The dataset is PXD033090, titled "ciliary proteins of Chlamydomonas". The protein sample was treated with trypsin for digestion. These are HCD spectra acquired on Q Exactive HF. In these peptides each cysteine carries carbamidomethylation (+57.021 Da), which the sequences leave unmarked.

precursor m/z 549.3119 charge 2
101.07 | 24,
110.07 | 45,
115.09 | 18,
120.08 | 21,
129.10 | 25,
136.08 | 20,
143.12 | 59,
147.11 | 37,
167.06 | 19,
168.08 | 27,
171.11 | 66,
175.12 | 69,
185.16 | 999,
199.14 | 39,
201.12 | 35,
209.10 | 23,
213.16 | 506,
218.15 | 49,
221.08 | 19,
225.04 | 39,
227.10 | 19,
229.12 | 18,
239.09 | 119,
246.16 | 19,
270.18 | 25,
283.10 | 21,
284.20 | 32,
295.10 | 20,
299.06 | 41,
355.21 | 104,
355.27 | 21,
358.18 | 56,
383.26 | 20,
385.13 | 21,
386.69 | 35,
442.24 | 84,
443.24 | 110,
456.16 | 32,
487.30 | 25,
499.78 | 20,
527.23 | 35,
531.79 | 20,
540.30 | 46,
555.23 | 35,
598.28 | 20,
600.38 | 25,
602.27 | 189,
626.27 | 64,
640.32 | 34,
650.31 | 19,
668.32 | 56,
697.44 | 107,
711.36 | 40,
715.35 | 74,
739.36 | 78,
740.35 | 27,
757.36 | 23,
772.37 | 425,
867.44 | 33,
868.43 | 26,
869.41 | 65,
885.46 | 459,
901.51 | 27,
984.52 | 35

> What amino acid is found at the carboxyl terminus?
That is lysine (K).

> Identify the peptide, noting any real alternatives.
LVLGICSHAK 0.99

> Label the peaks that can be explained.
110.07: Imm-H, 129.10: y1-H2O, 143.12: internal-LG-CO, 147.11: y1, 171.11: internal-LG, 185.16: a2, 201.12: y2-NH3, 209.10: internal-HA, 213.16: b2, 218.15: y2, 270.18: internal-VLG, 284.20: internal-LGI, 355.21: y3, 355.27: a4, 358.18: y6++, 383.26: b4, 385.13: internal-CSH, 386.69: y7++, 442.24: y4, 443.24: y8++, 456.16: internal-CSHA, 540.30: prec-H2O++, 602.27: y5, 715.35: y6, 772.37: y7, 868.43: y8-NH3, 885.46: y8, 984.52: y9

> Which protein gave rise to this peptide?
Dynein gamma chain, flagellar outer arm (ODA2, Q39575), residues 260 to 269 (not unique: other genes encoding it, 1).